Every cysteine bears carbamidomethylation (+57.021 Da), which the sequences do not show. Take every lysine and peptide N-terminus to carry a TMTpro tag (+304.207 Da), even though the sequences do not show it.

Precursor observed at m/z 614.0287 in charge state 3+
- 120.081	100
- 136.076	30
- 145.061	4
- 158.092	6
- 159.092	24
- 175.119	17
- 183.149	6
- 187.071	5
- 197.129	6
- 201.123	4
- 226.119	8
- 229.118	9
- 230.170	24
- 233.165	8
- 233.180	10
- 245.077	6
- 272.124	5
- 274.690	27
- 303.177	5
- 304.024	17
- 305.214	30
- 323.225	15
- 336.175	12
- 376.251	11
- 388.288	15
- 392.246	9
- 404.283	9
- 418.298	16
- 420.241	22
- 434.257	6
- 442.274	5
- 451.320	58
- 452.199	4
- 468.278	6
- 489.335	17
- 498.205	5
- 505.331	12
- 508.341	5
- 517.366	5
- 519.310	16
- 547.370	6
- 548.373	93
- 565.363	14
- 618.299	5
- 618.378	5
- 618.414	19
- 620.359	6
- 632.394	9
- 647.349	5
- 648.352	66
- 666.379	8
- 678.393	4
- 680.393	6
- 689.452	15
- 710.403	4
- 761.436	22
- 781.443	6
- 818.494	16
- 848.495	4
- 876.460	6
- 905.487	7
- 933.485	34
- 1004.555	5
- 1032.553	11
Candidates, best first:
1. DVEIN(+0.98)GVFIPK, probability 0.99
Modifications: deamidation on N5
Formula: C73[13C]14H140N14[15N]4O24
Calculated monoisotopic mass: 1839.0639 Da
Precursor error: +0.2 ppm
Share of listed intensity explained: 54%
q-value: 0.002
Observed mass: 1839.064 Da
Assignments: imm(F) 120.081 | int. VE-CO 201.123 | int. VE 229.118 | int. N(+0.98)GV 272.124 | y2++ 274.690 | whole tag 305.214 | a1 392.246 | b1 420.241 | y1 451.320 | b2 519.310 | y2 548.373 | a3 620.359 | b3 648.352 | b4 761.436 | b5 876.460 | a6 905.487 | b6 933.485 | a7 1004.555 | b7 1032.553

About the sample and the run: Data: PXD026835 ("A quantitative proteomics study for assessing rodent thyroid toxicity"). Sample origin: Rattus norvegicus. Sample details: strain: Wistar (RjHan:WI), male; material: liver; fraction: 2. Enzymatic digestion was performed using trypsin. How were the spectra acquired? On Q Exactive HF, using HCD.